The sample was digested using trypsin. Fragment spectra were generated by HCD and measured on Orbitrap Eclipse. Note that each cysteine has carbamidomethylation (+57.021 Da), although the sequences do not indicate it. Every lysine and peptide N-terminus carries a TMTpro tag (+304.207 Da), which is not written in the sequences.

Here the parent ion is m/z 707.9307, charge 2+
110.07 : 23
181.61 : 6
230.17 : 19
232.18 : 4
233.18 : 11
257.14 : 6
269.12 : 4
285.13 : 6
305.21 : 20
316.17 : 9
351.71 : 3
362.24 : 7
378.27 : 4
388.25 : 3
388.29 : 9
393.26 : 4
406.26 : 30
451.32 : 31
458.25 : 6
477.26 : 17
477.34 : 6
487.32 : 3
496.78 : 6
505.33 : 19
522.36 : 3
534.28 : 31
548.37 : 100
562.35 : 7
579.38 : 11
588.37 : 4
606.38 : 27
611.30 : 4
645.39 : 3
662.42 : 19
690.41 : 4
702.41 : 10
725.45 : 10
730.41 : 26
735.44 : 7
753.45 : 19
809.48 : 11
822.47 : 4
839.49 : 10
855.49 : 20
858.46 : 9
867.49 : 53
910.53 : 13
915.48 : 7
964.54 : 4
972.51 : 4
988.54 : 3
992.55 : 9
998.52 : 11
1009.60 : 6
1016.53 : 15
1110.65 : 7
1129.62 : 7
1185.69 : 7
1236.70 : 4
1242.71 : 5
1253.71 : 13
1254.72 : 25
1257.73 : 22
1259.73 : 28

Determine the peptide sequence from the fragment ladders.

Taking the precursor at m/z 707.9307 with its charge of 2+, we get a neutral mass of 1413.847 Da.

y fragments, read from the C-terminus, starting with one water and one proton (19.018):
y1 451.32: +432.30 = K(+304.21)
y2 548.37: +97.05 = P
y3 662.42: +114.05 = N
y4 809.48: +147.06 = F
y5 910.53: +101.05 = T
y6 1009.60: +99.07 = V
Last y ion to whole peptide (MH+): 405.25 = T with the terminal +304.21

b series, N-terminal residue first, counted from a proton (1.007):
b1 406.26: +405.25 = T with the terminal +304.21
b2 505.33: +99.07 = V
b3 606.38: +101.05 = T
b4 753.45: +147.07 = F
b5 867.49: +114.04 = N
b6 964.54: +97.05 = P
Going from the last b ion to the whole peptide (MH+ minus water): 432.30 = K(+304.21)

Assigned peptide TVTFNPK, theoretical mass 1413.848 Da.

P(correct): 99%
Annotation:
m/z 305.21: whole tag
m/z 378.27: a1
m/z 406.26: b1
m/z 451.32: y1
m/z 477.34: a2
m/z 487.32: b2-H2O
m/z 505.33: b2
m/z 548.37: y2
m/z 588.37: b3-H2O
m/z 606.38: b3
m/z 645.39: y3-NH3
m/z 662.42: y3
m/z 725.45: a4
m/z 735.44: b4-H2O
m/z 753.45: b4
m/z 809.48: y4
m/z 839.49: a5
m/z 867.49: b5
m/z 910.53: y5
m/z 964.54: b6
m/z 1009.60: y6